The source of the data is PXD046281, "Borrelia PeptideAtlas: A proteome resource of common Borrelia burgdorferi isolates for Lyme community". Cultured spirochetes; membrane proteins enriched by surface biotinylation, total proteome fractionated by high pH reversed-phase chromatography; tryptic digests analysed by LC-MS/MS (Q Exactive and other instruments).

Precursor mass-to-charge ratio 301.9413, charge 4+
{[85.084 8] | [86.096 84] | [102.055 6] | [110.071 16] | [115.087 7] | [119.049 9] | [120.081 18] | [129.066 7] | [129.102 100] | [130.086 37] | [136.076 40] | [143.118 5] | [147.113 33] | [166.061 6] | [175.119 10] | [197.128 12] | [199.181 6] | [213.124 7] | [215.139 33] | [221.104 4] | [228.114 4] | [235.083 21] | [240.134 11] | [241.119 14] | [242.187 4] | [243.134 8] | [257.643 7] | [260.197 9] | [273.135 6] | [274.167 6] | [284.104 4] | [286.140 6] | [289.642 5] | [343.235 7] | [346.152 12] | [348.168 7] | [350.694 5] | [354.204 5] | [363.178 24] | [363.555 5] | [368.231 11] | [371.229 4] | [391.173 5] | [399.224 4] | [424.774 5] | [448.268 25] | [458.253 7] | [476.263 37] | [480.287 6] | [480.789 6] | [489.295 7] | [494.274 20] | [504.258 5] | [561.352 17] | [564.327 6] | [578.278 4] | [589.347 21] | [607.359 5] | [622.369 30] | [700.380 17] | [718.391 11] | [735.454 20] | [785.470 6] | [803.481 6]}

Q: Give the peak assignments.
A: [(147.113, "y1+"), (260.197, "y2+"), (371.229, "b3+"), (129.102, "y1-H2O+"), (130.086, "y1-NH3+"), (242.187, "y2-H2O+"), (240.134, "b2-H2O+"), (241.119, "b2-NH3+"), (354.204, "b3-NH3+"), (343.235, "a3+"), (86.096, "immonium L/I"), (102.055, "immonium E")]

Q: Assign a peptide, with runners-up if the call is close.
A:
1. KELSIM[+15.9949]VKIK (fairly confident)

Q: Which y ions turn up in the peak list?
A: y1 and y2.

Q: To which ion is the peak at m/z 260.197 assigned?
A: The m/z 260.197 peak is y2+, meaning the last 2 residues (IK), charge 1+.

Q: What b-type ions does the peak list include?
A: b3.